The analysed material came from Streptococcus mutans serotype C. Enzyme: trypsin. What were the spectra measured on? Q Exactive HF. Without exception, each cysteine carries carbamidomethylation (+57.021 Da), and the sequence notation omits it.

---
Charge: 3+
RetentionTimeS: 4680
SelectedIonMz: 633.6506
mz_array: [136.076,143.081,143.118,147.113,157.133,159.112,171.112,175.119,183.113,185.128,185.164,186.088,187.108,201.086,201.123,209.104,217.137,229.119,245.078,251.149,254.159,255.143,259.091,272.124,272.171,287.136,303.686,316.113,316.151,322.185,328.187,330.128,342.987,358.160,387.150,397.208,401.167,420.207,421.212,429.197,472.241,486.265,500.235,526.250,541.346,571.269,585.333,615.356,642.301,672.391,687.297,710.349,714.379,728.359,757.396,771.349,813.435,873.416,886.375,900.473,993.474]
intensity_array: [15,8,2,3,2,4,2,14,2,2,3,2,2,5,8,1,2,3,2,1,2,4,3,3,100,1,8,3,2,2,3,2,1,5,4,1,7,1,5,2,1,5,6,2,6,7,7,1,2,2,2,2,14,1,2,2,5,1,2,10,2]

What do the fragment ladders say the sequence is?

From precursor m/z 633.6506 and charge 3+, the neutral mass comes to 1897.930 Da.

y series, C-terminal residue first, counted from water plus a proton (19.018):
y1 175.119: +156.101 = R
y2 272.171: +97.052 = P
y4 486.265: +214.094 = a gap (could be D + V, in either order)
y5 585.333: +99.068 = V
y6 714.379: +129.046 = E
y7 813.435: +99.056 = V
y8 900.473: +87.038 = S
Last y ion to whole peptide (MH+): 998.46 = a stretch of undetermined residues

The b-ion series, read from the N-terminus, with a start of 1.007 (one proton):
b2 143.081: +142.074 = perhaps A + A
b3 272.124: +129.043 = E
b4 401.167: +129.043 = E
b5 500.235: +99.068 = V
b6 571.269: +71.034 = A
b7 642.301: +71.032 = A
b8 771.349: +129.048 = E
b9 886.375: +115.026 = D

From b 886.375, y 900.473 and the neutral mass: 113.10 = L/I

The steps fix (142.074 Da)EEVAAEDLSVEV(214.094 Da)PR, where a mass stands for residues that they leave open. Any L could be I.

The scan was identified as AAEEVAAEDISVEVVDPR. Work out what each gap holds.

Gap 142.074 -> AA (142.074)
Gap 214.094 -> VD (214.095)
Total: 1897.927 Da calculated, 1897.930 Da from the precursor.

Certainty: 99%
Peak assignments:
m/z 175.119: y1
m/z 272.171: y2
m/z 486.265: y4
m/z 585.333: y5
m/z 714.379: y6
m/z 813.435: y7
m/z 900.473: y8
m/z 143.081: b2
m/z 272.124: b3
m/z 401.167: b4
m/z 500.235: b5
m/z 571.269: b6
m/z 642.301: b7
m/z 771.349: b8
m/z 886.375: b9
m/z 254.159: y2-H2O
m/z 255.143: y2-NH3
m/z 472.241: a5
m/z 143.118: internal VA-CO
m/z 159.112: internal SV-CO
m/z 171.112: internal VA
m/z 183.113: internal IS-H2O
m/z 187.108: internal SV
m/z 201.086: internal AE
m/z 201.123: internal IS
m/z 229.119: internal EV
m/z 245.078: internal ED
m/z 259.091: internal EE
m/z 316.113: internal AED
m/z 316.151: internal DIS
m/z 328.187: internal VEV
m/z 330.128: internal AEE
m/z 358.160: internal EEV
m/z 387.150: internal AAED
m/z 429.197: internal AEEV